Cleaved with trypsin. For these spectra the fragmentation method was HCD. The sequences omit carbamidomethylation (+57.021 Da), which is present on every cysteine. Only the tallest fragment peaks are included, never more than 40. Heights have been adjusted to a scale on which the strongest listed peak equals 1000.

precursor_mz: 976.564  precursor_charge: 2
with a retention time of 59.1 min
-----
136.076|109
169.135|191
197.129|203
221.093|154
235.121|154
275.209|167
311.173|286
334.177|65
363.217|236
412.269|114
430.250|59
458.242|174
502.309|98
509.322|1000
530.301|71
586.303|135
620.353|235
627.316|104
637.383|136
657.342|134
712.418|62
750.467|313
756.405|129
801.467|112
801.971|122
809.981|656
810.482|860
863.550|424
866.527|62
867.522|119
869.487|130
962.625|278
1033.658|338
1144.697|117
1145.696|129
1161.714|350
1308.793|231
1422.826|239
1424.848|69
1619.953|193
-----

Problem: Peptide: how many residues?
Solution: Length: 17 residues.

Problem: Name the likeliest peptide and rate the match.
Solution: YGLPVNFQAVLLQPHKK (0.99)

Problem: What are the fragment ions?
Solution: y4 (509.32), y14^2+ isotope (810.48), y14^2+ (809.98), y7 (863.55), y10 (1161.71), y9 (1033.66), y6 (750.47), internal PVN (311.17), y8 (962.63), y12 (1422.83), internal PHK (363.22), y5-NH3 (620.35), y11 (1308.79), internal PV (197.13), internal PV-CO (169.14), internal PVNF (458.24), y2 (275.21), b2 (221.09), internal PH (235.12), y5 (637.38), internal PVNFQ (586.30), internal PVNFQA (657.34), y10-NH3 isotope (1145.70), y14-NH3^2+ isotope (801.97), y10-NH3 (1144.70), y3 (412.27), y14-NH3^2+ (801.47), imm(Y) (136.08), b6-NH3 (627.32), a5 (502.31), b5 (530.30), b3 (334.18), y15^2+ (866.53)